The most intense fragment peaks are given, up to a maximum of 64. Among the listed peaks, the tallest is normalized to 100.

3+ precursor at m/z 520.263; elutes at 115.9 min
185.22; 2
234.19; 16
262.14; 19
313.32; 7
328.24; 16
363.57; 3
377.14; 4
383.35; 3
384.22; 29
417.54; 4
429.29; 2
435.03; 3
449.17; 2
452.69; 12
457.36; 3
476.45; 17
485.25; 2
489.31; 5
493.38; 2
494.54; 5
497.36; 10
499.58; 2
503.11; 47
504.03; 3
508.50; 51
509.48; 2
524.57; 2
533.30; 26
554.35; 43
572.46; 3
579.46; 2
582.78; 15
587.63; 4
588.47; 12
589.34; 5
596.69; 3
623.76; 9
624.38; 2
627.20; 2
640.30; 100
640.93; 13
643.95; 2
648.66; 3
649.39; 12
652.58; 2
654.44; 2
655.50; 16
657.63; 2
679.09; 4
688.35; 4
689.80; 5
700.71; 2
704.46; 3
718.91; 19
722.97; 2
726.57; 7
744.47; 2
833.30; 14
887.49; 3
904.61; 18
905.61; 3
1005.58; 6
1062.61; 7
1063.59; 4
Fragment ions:
185.22 y_1
313.32 y_2
384.22 y_3
497.36 y_4
554.35 y_5
655.50 y_6
328.24 y_6 2+
726.57 y_7
649.39 y_12 2+
722.97 y_13 2+
262.14 b_2
377.14 b_3
476.45 b_4
704.46 b_6
833.30 b_7
417.54 b_7 2+
904.61 b_8
452.69 b_8 2+
1005.58 b_9
503.11 b_9 2+
1062.61 b_10
588.47 b_11 2+
623.76 b_12 2+
572.46 b_5-NH3
234.19 a_2
905.61 b_8 isotope
1063.59 b_10 isotope
Likeliest peptide: NFDVLDEATGLAQR(+10), 99%
Mods: a heavy SILAC label on R14; Formula: C60[13C]6H105N15[15N]4O24; Bond coverage: 12 of 13; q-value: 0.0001; Taxon: Staphylococcus aureus; Neutral mass: 1557.767 Da; Order not shown by the fragments: L5-D6

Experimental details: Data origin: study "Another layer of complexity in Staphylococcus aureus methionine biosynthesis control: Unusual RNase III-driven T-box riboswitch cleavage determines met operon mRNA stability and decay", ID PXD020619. Sample source (organism): Staphylococcus aureus subsp. aureus str. Newman. Digestion protease: trypsin. Acquired with CID fragmentation. Fragment m/z values are accurate only to about 0.5.